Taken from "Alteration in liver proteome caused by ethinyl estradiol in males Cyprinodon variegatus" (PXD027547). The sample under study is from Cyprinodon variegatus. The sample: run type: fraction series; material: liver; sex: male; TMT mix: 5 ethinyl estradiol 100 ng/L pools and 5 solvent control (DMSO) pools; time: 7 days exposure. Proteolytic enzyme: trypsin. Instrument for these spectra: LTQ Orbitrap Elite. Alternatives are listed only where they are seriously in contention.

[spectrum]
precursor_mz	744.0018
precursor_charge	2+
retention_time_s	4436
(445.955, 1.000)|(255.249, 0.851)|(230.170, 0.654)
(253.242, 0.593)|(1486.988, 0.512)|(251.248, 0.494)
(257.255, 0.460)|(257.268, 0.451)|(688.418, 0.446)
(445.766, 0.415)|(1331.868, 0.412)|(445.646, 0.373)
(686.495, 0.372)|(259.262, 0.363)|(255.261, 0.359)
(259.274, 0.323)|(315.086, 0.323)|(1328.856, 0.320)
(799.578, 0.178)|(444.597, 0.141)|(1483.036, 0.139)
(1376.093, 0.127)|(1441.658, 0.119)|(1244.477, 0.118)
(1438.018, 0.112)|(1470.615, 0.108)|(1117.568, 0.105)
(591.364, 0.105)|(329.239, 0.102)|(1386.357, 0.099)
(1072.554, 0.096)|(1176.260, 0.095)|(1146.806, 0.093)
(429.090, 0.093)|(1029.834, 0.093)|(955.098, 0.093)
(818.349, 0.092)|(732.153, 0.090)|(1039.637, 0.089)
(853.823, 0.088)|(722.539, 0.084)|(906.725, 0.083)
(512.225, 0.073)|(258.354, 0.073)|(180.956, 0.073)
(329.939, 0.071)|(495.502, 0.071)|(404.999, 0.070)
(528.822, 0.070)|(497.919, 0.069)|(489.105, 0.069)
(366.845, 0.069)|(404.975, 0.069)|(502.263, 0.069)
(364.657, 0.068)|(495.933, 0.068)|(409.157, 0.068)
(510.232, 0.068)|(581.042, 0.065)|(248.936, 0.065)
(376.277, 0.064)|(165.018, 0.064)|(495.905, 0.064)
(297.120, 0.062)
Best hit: [TMT6plex]-VK[TMT6plex]LPSGAK[TMT6plex]
Probability: 90%
Calculated mass: 1485.9851 Da
Share of listed intensity explained: 19%
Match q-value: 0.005
Protein's organism: Cyprinodon variegatus
Measured neutral mass: 1485.989 Da
Peak assignments: 376.28 (y1), 591.36 (y4), 688.42 (y5), 329.24 (b1), 686.50 (b2), 799.58 (b3), 1486.99 (p), 230.17 (intact tag)